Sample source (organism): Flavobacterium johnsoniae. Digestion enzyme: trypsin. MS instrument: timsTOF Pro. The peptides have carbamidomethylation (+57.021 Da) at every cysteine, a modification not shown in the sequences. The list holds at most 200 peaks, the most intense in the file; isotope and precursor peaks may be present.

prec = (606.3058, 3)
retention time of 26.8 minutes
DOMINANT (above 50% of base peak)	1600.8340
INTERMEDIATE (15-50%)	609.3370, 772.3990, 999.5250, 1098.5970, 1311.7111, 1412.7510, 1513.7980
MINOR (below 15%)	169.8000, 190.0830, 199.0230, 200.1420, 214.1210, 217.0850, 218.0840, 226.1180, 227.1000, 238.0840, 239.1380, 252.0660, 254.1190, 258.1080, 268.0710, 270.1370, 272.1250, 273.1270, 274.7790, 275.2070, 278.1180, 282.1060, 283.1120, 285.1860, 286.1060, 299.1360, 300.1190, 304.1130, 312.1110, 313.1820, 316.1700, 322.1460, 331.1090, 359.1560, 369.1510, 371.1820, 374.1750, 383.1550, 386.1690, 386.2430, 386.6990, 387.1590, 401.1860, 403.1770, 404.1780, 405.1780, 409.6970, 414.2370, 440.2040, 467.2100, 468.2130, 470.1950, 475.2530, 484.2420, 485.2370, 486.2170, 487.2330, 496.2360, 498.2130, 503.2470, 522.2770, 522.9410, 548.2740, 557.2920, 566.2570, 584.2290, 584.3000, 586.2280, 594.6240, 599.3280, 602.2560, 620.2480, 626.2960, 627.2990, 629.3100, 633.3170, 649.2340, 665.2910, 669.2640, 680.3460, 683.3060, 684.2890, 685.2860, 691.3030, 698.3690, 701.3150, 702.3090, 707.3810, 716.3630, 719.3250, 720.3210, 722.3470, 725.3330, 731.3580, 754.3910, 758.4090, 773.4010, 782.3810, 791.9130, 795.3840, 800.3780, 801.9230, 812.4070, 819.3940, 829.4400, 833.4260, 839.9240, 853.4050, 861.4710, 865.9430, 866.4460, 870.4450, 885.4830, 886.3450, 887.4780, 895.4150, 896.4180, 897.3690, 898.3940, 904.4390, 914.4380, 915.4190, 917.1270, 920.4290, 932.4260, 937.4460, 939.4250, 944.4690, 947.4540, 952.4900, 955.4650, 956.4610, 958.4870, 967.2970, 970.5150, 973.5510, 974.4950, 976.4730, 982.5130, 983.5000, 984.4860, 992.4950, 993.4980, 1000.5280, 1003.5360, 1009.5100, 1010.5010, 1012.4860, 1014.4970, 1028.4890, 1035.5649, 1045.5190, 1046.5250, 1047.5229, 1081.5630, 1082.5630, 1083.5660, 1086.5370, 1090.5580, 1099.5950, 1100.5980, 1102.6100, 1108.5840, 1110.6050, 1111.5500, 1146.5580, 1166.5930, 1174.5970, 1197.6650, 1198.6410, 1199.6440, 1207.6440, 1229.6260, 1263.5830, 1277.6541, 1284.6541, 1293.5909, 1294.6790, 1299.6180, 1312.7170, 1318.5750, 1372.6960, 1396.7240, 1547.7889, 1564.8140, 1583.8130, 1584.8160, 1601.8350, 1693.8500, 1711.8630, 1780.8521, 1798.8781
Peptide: SESTTNVVNIYGNYKK [secure]
Calculated mass: 1815.9003 Da
Intensity explained: 62%
Bonds covered: 11 of 15
Observed mass: 1815.896 Da
Interpreted peaks:
275.2070: y(2)
609.3370: y(5)
772.3990: y(6)
386.6990: y(6)++
885.4830: y(7)
999.5250: y(8)
1098.5970: y(9)
1197.6650: y(10)
599.3280: y(10)++
1311.7111: y(11)
1412.7510: y(12)
1513.7980: y(13)
1600.8340: y(14)
217.0850: b(2)
304.1130: b(3)
620.2480: b(6)
719.3250: b(7)
932.4260: b(9)
1045.5190: b(10)
982.5130: y(8)-NH3
1081.5630: y(9)-NH3
1294.6790: y(11)-NH3
698.3690: y(12)-NH3++
1583.8130: y(14)-NH3
791.9130: y(14)-H2O++
1711.8630: y(15)-H2O
286.1060: b(3)-H2O
701.3150: b(7)-H2O
800.3780: b(8)-H2O
914.4380: b(9)-H2O
915.4190: b(9)-NH3
1028.4890: b(10)-NH3
904.4390: a(9)
404.1780: internal STTN
414.2370: internal TNVV
405.1780: internal STTN M+1
773.4010: y(6) M+1
1000.5280: y(8) M+1
1082.5630: y(9)-NH3 M+1
1083.5660: y(9)-NH3 M+2
1099.5950: y(9) M+1
1100.5980: y(9) M+2
1312.7170: y(11) M+1
1584.8160: y(14)-NH3 M+1
1601.8350: y(14) M+1